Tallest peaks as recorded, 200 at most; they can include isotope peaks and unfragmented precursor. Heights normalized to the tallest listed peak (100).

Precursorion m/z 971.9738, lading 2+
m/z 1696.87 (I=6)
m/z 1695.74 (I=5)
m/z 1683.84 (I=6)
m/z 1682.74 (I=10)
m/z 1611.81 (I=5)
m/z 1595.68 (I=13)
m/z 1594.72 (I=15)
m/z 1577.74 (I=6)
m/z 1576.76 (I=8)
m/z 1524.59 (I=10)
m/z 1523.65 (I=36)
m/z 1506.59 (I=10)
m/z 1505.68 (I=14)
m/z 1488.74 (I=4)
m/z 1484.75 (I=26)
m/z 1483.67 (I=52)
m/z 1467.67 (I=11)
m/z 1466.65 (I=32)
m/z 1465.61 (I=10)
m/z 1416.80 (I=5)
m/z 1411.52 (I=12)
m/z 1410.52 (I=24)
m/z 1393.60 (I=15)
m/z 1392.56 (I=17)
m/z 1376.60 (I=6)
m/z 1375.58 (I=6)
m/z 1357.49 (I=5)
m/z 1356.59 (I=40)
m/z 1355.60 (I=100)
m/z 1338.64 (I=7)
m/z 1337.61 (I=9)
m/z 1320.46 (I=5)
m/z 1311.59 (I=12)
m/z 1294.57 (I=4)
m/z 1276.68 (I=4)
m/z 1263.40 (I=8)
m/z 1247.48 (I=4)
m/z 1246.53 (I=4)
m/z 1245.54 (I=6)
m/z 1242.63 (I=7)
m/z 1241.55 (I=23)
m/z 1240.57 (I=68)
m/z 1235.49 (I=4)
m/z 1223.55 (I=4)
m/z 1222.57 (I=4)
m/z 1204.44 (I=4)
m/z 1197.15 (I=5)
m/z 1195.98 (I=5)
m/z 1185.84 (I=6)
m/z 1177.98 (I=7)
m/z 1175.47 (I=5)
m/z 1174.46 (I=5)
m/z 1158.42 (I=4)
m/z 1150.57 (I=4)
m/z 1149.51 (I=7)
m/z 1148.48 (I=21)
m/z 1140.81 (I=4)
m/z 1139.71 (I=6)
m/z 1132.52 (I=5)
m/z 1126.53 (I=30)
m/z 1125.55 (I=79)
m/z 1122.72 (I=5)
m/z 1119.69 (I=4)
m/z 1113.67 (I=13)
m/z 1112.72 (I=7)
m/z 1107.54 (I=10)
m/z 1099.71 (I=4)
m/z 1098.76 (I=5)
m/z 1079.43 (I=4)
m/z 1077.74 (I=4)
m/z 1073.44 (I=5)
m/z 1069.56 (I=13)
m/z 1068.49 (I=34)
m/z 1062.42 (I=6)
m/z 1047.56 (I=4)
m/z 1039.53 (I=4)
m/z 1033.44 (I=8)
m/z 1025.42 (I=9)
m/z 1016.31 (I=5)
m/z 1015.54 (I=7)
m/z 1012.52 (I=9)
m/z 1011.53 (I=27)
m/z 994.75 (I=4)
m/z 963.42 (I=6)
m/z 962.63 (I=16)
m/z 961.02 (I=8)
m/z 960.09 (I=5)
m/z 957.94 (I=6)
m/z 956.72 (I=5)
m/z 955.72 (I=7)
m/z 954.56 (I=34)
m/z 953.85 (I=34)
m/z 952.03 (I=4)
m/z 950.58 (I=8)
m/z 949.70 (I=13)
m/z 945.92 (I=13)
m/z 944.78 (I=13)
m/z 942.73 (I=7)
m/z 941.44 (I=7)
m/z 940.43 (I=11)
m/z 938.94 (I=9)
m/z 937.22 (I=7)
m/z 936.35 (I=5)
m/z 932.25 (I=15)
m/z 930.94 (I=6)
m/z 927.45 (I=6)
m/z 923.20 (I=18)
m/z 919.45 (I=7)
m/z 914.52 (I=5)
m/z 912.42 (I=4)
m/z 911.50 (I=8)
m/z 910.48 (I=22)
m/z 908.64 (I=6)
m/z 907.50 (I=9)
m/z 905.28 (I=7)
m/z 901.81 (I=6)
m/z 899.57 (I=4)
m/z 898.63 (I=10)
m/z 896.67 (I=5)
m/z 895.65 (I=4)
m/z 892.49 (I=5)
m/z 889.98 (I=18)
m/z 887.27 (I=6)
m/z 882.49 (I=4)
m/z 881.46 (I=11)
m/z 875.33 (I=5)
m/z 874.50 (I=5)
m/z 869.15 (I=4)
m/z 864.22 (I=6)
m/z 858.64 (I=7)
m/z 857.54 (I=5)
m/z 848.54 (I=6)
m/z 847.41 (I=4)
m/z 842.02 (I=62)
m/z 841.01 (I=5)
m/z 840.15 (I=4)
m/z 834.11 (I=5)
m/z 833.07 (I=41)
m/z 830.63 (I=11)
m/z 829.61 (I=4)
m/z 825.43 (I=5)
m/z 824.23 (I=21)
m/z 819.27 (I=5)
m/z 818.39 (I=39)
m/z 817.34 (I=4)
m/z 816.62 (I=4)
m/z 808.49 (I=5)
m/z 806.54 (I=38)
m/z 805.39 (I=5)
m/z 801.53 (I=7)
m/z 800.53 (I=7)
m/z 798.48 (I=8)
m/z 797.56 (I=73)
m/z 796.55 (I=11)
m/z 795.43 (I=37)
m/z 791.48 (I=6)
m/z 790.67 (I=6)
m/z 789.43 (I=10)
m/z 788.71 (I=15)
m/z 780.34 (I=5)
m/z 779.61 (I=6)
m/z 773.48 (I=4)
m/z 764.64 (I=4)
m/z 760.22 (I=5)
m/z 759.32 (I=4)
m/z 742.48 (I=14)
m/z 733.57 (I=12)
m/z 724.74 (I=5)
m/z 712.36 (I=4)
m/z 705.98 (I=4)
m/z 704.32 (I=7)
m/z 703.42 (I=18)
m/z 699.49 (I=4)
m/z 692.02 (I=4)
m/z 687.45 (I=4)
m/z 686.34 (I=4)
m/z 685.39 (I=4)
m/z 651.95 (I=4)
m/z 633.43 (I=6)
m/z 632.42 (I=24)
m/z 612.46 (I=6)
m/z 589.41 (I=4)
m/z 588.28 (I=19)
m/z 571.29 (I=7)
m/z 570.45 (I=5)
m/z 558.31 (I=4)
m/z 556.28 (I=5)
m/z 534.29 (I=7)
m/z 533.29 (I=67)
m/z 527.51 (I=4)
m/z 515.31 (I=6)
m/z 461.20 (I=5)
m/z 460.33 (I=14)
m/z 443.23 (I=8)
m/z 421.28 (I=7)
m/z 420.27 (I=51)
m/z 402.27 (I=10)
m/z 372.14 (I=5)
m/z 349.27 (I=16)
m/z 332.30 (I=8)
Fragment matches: 349.27 y_3 +TTK | 420.27 y_4 +A | 533.29 y_5 +I | 632.42 y_6 +V | 795.43 y_7 +Y | 910.48 y_8 +D | 1011.53 y_9 +T | 1068.49 y_10 +G | 1125.55 y_11 +G | 1240.57 y_12 +D | 1355.60 y_13 +D | 1483.67 y_14 +Q | 742.48 y_14 2+ | 1611.81 y_15 +Q | 806.54 y_15 2+ | 1682.74 y_16 +A | 842.02 y_16 2+ | 898.63 y_17 2+ +L | 460.33 b_4 | 588.28 b_5 +Q | 703.42 b_6 +D | 818.39 b_7 +D | 875.33 b_8 +G | 932.25 b_9 +G | 1033.44 b_10 +T | 1148.48 b_11 +D | 1311.59 b_12 +Y | 1410.52 b_13 +V | 1523.65 b_14 +I | 1594.72 b_15 +A | 1695.74 b_16 +T | 402.27 y_4-H2O | 515.31 y_5-H2O | 892.49 y_8-H2O | 1107.54 y_11-H2O | 1222.57 y_12-H2O | 1337.61 y_13-H2O | 1465.61 y_14-H2O | 1466.65 y_14-NH3 | 443.23 b_4-NH3 | 571.29 b_5-NH3 | 685.39 b_6-H2O | 686.34 b_6-NH3 | 1294.57 b_12-NH3 | 1392.56 b_13-H2O | 1505.68 b_14-H2O | 1576.76 b_15-H2O | 847.41 a_8 | 421.28 y_4 M+1 | 461.20 b_4 M+1 | 534.29 y_5 M+1 | 589.41 b_5 M+1 | 633.43 y_6 M+1 | 704.32 b_6 M+1 | 796.55 y_7 M+1 | 819.27 b_7 M+1 | 911.50 y_8 M+1 | 1012.52 y_9 M+1 | 1069.56 y_10 M+1 | 1126.53 y_11 M+1 | 1149.51 b_11 M+1 | 1241.55 y_12 M+1 | 1356.59 y_13 M+1 | 1411.52 b_13 M+1 | 1467.67 y_14-NH3 M+1 | 1484.75 y_14 M+1 | 1506.59 b_14-H2O M+1 | 1524.59 b_14 M+1 | 1595.68 b_15 M+1 | 1683.84 y_16 M+1 | 1696.87 b_16 M+1
Suggested sequence: FLAQQDDGGTDYVIATTK - 99%
Molecular formula: C85H131N21O31
Theoretical neutral mass: 1941.9320 Da
Mass error: +0.5 ppm
Intensity explained: 59%
Backbone bonds with an ion: 16 of 17
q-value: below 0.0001
Organism: Magallana gigas
Neutral mass: 1941.933 Da

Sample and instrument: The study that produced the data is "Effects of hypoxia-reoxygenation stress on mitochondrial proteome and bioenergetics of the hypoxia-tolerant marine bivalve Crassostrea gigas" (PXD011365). The sample was obtained from Magallana gigas. Sample details: material: gill mitochondria; extract: phosphoprotein-enriched mitochondrial proteins. The peptides come from proteins digested with trypsin. Expect fragment mass errors of up to 0.5 m/z.